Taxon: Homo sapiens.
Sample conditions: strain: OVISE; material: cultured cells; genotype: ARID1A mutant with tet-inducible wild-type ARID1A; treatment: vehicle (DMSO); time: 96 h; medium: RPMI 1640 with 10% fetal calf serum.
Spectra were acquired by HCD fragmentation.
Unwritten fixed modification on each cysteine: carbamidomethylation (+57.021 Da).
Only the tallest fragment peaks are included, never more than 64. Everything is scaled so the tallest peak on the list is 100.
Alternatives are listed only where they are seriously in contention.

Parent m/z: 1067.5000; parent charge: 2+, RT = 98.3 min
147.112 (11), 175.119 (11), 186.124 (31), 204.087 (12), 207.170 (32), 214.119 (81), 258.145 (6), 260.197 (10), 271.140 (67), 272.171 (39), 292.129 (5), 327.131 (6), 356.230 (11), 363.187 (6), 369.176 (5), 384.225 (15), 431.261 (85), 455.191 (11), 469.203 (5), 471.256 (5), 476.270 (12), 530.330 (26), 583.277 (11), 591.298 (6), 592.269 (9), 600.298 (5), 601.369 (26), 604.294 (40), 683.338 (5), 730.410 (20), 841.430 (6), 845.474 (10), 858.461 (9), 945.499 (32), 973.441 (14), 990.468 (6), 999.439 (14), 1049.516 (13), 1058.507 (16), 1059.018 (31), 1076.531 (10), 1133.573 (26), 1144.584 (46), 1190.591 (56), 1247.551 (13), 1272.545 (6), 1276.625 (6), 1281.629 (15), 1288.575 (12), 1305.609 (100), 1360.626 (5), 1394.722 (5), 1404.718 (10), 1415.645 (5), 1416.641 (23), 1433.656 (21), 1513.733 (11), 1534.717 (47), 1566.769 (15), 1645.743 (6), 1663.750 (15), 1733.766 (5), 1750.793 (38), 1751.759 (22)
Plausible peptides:
#1 NVGLSETQN(deam)GGMSQEAVGNIK (prob. 99%)
Chemical formula: C86H144N26O35S
Calculated monoisotopic mass: 2133.0008 Da
Protein match: ATP-dependent RNA helicase DDX18 (DDX18, Q9NVP1)
Location: 62-82
Taxon: Homo sapiens
Labelled peaks:
147.112 y1
260.197 y2
431.261 y4
530.330 y5
601.369 y6
730.410 y7
858.461 y8
945.499 y9
1076.531 y10
1133.573 y11
1190.591 y12
1305.609 y13
1534.717 y15
1663.750 y16
1750.793 y17
214.119 b2
271.140 b3
384.225 b4
471.256 b5
600.298 b6
356.230 y3-H2O
1288.575 y13-NH3
1416.641 y14-NH3
1645.743 y16-H2O
1733.766 y17-NH3
583.277 b6-NH3
683.338 b7-H2O
186.124 a2
1058.507 prec-H2O^2
258.145 int. GLS
1059.018 prec-H2O^2 iso1